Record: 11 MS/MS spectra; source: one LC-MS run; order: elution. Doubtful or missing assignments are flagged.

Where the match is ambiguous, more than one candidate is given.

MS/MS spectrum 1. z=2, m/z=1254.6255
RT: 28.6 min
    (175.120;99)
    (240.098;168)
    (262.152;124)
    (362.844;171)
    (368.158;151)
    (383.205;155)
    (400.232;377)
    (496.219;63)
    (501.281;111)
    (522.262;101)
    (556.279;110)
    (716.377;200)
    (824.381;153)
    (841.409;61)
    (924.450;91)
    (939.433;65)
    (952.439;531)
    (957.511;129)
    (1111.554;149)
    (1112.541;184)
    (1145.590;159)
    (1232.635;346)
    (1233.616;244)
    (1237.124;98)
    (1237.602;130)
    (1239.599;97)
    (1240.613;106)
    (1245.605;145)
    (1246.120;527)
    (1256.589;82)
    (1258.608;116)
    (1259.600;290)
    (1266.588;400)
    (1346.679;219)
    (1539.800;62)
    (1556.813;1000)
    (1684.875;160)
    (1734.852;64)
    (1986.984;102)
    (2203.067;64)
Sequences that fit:
#1 K[+14.0157]YSESSQQPLNSSTGAINTTPQR [50%]
#2 KYSE[+14.0157]SSQQPLNSSTGAINTTPQR [40%]
The fragments leave the site open.
Precursor neutral mass: 2507.236 Da
Peak identities for the first candidate:
  175.12 y1
  383.21 y3-NH3
  400.23 y3
  501.28 y4
  522.26 b4
  716.38 y6
  824.38 b7
  924.45 a8
  952.44 b8
  957.51 y9
  1145.59 y11
  1232.64 y12
  1245.61 precursor-H2O++
  1246.12 precursor-NH3++
  1258.61 b11-H2O
  1259.60 b11-NH3
  1346.68 y13
  1539.80 y15-NH3
  1556.81 y15
  1684.88 y16
  1986.98 y19
  2203.07 y21

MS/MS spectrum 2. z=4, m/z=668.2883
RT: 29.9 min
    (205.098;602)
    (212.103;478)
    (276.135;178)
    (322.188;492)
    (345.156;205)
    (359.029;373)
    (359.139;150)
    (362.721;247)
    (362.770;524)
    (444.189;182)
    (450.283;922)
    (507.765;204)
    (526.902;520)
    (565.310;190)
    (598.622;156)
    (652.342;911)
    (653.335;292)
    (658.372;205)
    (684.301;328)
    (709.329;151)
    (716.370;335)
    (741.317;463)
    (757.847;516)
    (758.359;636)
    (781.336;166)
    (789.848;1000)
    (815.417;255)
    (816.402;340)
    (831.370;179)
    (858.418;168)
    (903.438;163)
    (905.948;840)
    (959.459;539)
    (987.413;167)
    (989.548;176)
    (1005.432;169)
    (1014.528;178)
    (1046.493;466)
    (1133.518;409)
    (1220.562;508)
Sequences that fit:
#1 FGANANGN[+0.9840]GNSSPNM[+15.9949]SSSGSYSDFRK [40%]
#2 FGANAN[+0.9840]GNGNSSPNM[+15.9949]SSSGSYSDFRK [30%]
#3 FGANANGNGN[+0.9840]SSPNM[+15.9949]SSSGSYSDFRK [10%]
#4 FGAN[+0.9840]ANGNGNSSPNM[+15.9949]SSSGSYSDFRK [5%]
Precursor neutral mass: 2669.124 Da
Peak identities for the first candidate:
  205.10 b2
  212.10 int. PN
  276.14 b3
  359.14 int. PNM[+15.9949]
  444.19 b5-NH3
  450.28 y3
  526.90 y14+++
  565.31 y4
  652.34 y5
  684.30 y12++
  741.32 y13++
  757.85 y14-CH4SO++
  781.34 y14-NH3++
  789.85 y14++
  959.46 y8
  1046.49 y9
  1133.52 y10
  1220.56 y11

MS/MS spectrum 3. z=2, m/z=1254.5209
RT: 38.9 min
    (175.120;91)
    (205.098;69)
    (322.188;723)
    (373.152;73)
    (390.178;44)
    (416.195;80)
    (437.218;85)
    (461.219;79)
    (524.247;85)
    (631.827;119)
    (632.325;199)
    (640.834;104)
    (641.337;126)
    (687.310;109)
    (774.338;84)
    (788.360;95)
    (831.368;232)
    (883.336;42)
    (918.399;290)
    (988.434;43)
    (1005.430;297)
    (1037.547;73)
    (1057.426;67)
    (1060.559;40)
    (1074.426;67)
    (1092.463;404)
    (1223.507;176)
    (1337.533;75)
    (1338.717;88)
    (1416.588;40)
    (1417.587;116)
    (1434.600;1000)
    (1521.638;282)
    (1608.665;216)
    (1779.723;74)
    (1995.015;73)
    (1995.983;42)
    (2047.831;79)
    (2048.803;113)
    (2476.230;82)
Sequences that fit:
#1 FGANANGN[-17.0265]GNSSPNMSSSGSYSDFR [35%]
#2 FGANAN[-17.0265]GNGNSSPNMSSSGSYSDFR [35%]
#3 none of these [30%]
The fragments leave the site open.
Precursor neutral mass: 2507.027 Da
Peak identities for the first candidate:
  175.12 y1
  205.10 b2
  322.19 y2
  373.15 b4-NH3
  390.18 b4
  437.22 y3
  461.22 b5
  524.25 y4
  687.31 y5
  774.34 y6
  831.37 y7
  883.34 b10-NH3
  918.40 y8
  1005.43 y9
  1074.43 b12
  1092.46 y10
  1223.51 y11
  1337.53 y12
  1416.59 y13-H2O
  1417.59 y13-NH3
  1434.60 y13
  1521.64 y14
  1608.67 y15
  1779.72 y17
  2047.83 y20

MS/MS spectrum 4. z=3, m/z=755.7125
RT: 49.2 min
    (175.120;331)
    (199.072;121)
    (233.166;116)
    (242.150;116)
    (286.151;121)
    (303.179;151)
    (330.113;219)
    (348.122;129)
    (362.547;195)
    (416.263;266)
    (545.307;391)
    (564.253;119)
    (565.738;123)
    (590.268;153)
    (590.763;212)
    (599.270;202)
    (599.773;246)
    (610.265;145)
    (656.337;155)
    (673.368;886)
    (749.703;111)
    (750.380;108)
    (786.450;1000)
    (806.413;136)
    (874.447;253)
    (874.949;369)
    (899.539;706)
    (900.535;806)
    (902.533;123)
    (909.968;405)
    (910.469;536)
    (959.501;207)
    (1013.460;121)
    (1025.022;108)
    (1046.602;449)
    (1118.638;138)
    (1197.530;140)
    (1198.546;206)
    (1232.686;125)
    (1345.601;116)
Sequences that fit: unknown
Precursor neutral mass: 2264.116 Da

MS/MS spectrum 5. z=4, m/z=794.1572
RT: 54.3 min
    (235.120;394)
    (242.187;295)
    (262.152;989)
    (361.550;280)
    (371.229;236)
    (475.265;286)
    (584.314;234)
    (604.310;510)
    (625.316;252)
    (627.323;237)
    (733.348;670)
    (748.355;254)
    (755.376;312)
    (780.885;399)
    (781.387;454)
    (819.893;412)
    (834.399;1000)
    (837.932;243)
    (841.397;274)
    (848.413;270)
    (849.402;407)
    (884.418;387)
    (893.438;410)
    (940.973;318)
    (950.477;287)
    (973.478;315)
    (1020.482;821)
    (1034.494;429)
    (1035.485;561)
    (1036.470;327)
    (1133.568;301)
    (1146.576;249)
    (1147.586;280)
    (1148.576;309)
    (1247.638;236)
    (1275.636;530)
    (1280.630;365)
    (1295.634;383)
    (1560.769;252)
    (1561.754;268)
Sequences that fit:
#1 IKELESSRPVETFPHE[+14.0157]FLWTEEVNSR [30%]
#2 none of these [70%]
Precursor neutral mass: 3172.600 Da
Peak identities:
  235.12 int. PH
  242.19 b2
  262.15 y2
  371.23 b3
  475.27 y4
  584.31 b15+++
  604.31 y5
  733.35 y6
  780.89 y12++
  781.39 y12++ isotope
  834.40 y7
  1020.48 y8
  1133.57 y9
  1280.63 y10
  1560.77 y12

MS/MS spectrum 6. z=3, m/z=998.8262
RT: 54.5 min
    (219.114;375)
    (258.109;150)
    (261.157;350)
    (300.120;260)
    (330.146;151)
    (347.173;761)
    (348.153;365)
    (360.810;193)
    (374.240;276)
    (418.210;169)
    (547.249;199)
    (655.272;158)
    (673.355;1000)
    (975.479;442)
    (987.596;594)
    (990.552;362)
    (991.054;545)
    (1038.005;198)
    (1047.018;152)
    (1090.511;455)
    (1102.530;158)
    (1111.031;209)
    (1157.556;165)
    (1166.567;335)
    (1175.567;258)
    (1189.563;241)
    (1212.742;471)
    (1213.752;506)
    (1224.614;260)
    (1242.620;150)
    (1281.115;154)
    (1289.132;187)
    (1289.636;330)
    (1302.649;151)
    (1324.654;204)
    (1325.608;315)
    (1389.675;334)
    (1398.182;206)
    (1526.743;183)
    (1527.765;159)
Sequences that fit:
#1 AQFAEVQEQLN[-17.0265]QVHSLVDSNTPSDLNK [55%]
#2 none of these [45%]
Precursor neutral mass: 2993.457 Da
Peak identities:
  219.11 int. FA
  258.11 int. QE
  261.16 y2
  300.12 int. PSD
  330.15 b3-NH3
  347.17 b3
  374.24 y3
  418.21 b4
  547.25 b5
  673.36 y6
  975.48 y9
  1038.01 y19-NH3++
  1090.51 y10
  1102.53 b20-NH3++
  1111.03 b20++
  1166.57 y21-NH3++
  1189.56 y11
  1224.61 y22++
  1289.13 y23++
  1289.64 y23++ isotope
  1302.65 y12
  1324.65 y24++
  1389.68 y13
  1398.18 y25++
  1526.74 y14

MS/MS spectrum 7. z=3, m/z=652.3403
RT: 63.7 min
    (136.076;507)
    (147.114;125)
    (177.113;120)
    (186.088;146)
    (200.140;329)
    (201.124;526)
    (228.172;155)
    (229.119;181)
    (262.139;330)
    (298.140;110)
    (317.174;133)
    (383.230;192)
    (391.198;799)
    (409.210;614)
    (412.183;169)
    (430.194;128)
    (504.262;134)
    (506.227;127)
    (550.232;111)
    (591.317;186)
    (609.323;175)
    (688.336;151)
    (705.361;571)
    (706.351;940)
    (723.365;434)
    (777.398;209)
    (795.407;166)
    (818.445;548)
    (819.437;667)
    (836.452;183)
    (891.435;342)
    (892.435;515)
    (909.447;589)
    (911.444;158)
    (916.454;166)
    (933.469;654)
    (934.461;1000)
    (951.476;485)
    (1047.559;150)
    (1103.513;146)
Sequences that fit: none found
Precursor neutral mass: 1953.999 Da

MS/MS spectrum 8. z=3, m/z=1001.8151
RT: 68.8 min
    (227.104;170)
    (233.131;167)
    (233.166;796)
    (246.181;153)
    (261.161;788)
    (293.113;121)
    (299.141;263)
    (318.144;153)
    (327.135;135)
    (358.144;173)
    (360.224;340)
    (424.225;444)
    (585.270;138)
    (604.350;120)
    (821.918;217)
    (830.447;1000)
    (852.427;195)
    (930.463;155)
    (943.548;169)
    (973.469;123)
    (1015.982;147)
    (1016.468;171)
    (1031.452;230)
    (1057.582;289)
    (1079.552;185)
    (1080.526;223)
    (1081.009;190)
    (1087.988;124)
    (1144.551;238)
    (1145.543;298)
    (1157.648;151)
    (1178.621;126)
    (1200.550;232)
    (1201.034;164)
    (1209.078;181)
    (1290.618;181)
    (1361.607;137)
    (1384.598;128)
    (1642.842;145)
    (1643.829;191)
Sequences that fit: unidentified
Precursor neutral mass: 3002.423 Da

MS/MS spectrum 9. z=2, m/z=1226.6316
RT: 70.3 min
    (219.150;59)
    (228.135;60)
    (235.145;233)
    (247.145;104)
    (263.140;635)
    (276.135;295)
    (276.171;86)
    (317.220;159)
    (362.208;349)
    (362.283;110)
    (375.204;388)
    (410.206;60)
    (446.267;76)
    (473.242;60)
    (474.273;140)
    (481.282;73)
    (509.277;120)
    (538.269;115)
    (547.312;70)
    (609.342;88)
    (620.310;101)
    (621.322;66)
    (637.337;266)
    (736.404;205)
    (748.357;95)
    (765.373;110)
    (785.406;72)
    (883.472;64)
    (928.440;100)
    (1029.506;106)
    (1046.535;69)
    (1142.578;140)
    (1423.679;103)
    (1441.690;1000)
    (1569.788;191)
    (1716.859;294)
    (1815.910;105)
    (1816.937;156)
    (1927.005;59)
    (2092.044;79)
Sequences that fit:
#1 VYVFQVFKPSDLTYW[+31.9898]TEGLK [90%]
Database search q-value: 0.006; Precursor neutral mass: 2451.249 Da
Peak identities:
  219.15 int. VF-CO
  228.14 int. QV
  235.15 a2
  247.15 int. VF
  263.14 b2
  276.14 int. FQ
  276.17 int. FK
  317.22 y3
  362.21 b3
  375.20 int. VFQ
  410.21 int. YVF
  446.27 y4
  474.27 int. VFQV
  481.28 a4
  509.28 b4
  538.27 int. YVFQ
  547.31 y5
  609.34 a5
  620.31 b5-NH3
  637.34 b5
  736.40 b6
  748.36 y6-NH3
  765.37 y6
  785.41 y13++
  883.47 b7
  928.44 y7
  1029.51 y8
  1142.58 y9
  1423.68 y12-H2O
  1441.69 y12
  1569.79 y13
  1716.86 y14
  1815.91 y15

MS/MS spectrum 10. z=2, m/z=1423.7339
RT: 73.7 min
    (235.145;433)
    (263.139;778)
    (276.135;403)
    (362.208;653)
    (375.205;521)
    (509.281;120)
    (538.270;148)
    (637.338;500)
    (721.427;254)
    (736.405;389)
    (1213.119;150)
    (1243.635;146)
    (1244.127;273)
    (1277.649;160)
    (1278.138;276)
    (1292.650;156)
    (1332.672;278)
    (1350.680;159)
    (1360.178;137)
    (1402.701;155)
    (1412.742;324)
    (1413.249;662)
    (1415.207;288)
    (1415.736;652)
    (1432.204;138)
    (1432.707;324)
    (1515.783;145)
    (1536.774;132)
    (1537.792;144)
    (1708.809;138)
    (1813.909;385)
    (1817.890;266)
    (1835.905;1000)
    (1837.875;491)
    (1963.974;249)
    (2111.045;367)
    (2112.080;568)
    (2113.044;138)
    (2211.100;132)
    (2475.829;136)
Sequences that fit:
#1 VYVFQVFKPSDLTYWTEGLKEFK, carrying a sodium ion in place of a proton (+21.982 Da) at an undetermined site [40%]
#2 none of these [60%]
Precursor neutral mass: 2845.453 Da
Peak identities:
  235.15 a2
  263.14 b2
  276.14 int. FQ
  362.21 b3
  375.21 int. VFQ
  509.28 b4
  538.27 int. YVFQ
  637.34 b5
  721.43 y6
  736.41 b6
  1292.65 y21++
  1332.67 b11
  1350.68 b22++
  1415.21 precursor-NH3++
  1817.89 y15-H2O
  1835.91 y15
  1963.97 y16
  2111.05 y17

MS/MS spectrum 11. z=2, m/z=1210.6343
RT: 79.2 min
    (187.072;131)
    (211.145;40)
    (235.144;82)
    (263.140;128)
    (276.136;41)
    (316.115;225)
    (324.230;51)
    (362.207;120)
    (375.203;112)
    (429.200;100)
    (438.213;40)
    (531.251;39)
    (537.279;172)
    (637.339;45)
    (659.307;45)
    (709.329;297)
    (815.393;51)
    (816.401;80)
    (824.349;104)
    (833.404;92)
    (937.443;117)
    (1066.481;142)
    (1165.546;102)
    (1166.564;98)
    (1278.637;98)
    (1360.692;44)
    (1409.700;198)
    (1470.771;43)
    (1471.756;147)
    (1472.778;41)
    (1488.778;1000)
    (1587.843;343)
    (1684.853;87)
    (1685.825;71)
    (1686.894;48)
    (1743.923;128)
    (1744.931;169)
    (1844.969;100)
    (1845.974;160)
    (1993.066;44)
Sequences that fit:
#1 GEELFTGVVPILVELDGDVN[-17.0265]GHK [70%]
#2 none of these [30%]
Precursor neutral mass: 2419.254 Da
Peak identities:
  187.07 b2
  211.15 int. PI
  316.12 b3
  324.23 int. PIL
  362.21 int. LFT
  429.20 b4
  438.21 y4
  537.28 y5
  659.31 b6-H2O
  709.33 y7
  815.39 b8-H2O
  824.35 y8
  833.40 b8
  937.44 y9
  1066.48 y10
  1165.55 y11
  1278.64 y12
  1470.77 y14-H2O
  1471.76 y14-NH3
  1488.78 y14
  1587.84 y15
  1686.89 y16
  1743.92 y17
  1744.93 y17 isotope
  1844.97 y18
  1845.97 y18 isotope

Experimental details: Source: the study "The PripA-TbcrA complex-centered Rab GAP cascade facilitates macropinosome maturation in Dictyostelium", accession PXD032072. Species: Dictyostelium discoideum. Protein digestion was performed with trypsin. The fragmentation method was HCD, and the measurements were made on Q Exactive.